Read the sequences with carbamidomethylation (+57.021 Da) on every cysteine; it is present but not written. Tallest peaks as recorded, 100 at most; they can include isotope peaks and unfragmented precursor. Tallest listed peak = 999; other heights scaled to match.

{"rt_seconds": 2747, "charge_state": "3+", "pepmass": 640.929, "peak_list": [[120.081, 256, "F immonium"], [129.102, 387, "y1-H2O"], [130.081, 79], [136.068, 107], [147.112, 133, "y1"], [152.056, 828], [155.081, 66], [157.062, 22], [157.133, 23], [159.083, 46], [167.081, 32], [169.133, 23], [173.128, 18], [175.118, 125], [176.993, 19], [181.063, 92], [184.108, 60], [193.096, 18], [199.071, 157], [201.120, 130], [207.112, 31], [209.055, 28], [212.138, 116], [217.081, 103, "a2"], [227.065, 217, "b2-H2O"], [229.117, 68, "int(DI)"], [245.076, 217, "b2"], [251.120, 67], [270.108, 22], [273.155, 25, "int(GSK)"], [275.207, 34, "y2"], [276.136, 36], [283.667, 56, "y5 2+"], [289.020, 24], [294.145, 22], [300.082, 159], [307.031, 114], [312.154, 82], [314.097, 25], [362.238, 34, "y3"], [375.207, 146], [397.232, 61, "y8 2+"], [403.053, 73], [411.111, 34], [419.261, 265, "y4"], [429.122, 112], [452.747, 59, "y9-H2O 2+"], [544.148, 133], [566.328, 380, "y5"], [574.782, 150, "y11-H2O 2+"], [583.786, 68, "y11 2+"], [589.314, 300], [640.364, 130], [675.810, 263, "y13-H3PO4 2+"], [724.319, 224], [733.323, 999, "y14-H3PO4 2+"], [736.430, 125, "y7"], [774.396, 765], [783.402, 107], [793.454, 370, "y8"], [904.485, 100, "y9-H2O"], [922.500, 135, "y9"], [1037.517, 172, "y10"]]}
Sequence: EDIDS(+79.97)DEDEGGLFGSKK
Reliability: 0.99
Mods: phosphorylation on S5
Bonds covered: 11 of 16
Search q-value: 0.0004
Source protein: U3 small nucleolar ribonucleoprotein protein MPP10 (MPHOSPH10, O00566)
Residues: 238-254
Taxon: Homo sapiens
Observed mass: 1919.765 Da
Cleavage: one end was not made by the enzyme

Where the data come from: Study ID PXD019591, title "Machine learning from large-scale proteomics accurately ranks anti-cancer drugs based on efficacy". organism=Homo sapiens. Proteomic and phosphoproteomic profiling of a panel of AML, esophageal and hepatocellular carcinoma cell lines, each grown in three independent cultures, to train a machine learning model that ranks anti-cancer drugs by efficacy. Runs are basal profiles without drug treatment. Sample conditions: material: cancer cell line. Proteins were digested with trypsin. Measurements were performed with Q Exactive Plus as the instrument.